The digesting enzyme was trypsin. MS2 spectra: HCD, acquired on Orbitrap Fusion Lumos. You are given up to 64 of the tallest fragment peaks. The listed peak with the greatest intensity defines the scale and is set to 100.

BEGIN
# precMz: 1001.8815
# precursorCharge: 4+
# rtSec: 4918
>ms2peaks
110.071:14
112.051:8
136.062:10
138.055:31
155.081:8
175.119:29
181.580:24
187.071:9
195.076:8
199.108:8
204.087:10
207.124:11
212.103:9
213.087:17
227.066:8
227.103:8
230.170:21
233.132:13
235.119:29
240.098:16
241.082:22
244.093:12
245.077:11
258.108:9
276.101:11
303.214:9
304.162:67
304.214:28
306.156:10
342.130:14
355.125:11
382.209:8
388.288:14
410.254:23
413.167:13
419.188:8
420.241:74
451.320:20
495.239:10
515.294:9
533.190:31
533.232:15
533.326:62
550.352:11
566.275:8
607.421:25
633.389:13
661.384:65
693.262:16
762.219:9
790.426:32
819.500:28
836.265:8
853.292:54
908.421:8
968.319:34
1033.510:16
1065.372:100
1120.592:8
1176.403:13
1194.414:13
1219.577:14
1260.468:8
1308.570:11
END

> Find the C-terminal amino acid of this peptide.
R, that is, arginine.

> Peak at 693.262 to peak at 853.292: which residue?
They sit 160.030 apart, and that matches cysteine (C) with carbamidomethylation (residue mass 160.031).

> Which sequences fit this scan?
[+304.2071]-DLQEQDADAGS[+79.9663]ERGLS[+79.9663]GEEEDDEPDC[+57.0215]C[+57.0215]NDER (confidence 0.99)

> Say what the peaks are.
y1 175.119 | internal DA 187.071 | internal EP-CO 199.108 | internal PD 213.087 | internal ED-H2O 227.066 | internal EP 227.103 | internal QE-H2O 240.098 | internal QD 244.093 | internal ED 245.077 | internal QE 258.108 | y2 304.162 | internal DEP 342.130 | y3 419.188 | b1 420.241 | y8++ 533.190 | y4 533.232 | b2 533.326 | a3 633.389 | b3 661.384 | y5 693.262 | internal PDC[+57.0215]C[+57.0215]ND 762.219 | b4 790.426 | y6-NH3 836.265 | y6 853.292 | y7 968.319 | b6 1033.510 | y8 1065.372 | y9-H2O 1176.403 | y9 1194.414 | b8 1219.577

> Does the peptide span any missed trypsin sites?
Cleavage did not occur after R13; the total is 1.